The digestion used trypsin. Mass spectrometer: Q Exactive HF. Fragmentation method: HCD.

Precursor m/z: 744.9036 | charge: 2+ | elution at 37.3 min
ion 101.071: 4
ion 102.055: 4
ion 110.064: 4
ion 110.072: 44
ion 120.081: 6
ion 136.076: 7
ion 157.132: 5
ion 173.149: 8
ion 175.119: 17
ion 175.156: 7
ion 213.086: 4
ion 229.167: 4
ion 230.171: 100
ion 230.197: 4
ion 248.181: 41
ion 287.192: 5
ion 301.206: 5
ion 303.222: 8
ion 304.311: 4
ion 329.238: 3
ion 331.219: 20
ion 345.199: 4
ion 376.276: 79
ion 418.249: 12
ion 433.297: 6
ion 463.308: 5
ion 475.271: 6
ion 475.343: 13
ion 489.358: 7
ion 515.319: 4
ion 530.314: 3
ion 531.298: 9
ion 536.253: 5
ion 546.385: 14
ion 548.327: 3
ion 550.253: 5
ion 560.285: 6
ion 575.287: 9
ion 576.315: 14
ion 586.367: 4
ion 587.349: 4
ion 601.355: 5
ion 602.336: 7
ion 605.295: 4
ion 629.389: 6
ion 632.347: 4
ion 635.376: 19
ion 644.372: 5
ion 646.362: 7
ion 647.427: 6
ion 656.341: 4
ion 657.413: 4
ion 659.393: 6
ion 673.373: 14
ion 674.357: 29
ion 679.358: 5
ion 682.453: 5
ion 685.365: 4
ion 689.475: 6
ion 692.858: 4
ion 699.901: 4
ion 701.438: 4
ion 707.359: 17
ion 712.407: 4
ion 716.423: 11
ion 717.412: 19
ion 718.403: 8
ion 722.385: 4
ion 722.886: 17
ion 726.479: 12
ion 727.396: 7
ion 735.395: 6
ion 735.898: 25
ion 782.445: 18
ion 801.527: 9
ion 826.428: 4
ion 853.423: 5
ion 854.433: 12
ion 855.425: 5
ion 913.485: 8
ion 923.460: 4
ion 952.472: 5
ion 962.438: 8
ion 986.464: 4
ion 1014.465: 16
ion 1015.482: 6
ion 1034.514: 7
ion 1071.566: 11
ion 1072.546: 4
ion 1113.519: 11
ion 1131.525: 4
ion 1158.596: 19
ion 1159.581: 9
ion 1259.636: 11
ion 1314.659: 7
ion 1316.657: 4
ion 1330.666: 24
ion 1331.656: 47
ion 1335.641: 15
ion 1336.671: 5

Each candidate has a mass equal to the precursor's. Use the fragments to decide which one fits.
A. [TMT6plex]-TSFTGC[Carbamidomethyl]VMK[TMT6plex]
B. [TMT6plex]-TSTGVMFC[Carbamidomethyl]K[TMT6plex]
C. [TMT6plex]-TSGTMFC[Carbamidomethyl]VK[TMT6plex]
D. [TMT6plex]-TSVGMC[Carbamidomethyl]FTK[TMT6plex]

Answer: C

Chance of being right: 0.99
Labelled peaks:
* 230.17 = cleaved tag
* 376.28 = y1
* 735.90 = parent-H2O^2
* 331.22 = b1
* 1158.60 = y8
* 635.38 = y3
* 782.45 = y4
* 707.36 = b5
* 1014.47 = b7
* 576.32 = b4
* 475.34 = y2
* 854.43 = b6
* 418.25 = b2
* 1071.57 = y7
* 1113.52 = b8
* 913.49 = y5
* 303.22 = a1
* 120.08 = imm(F)
* 475.27 = b3
* 986.46 = a7
* 548.33 = a4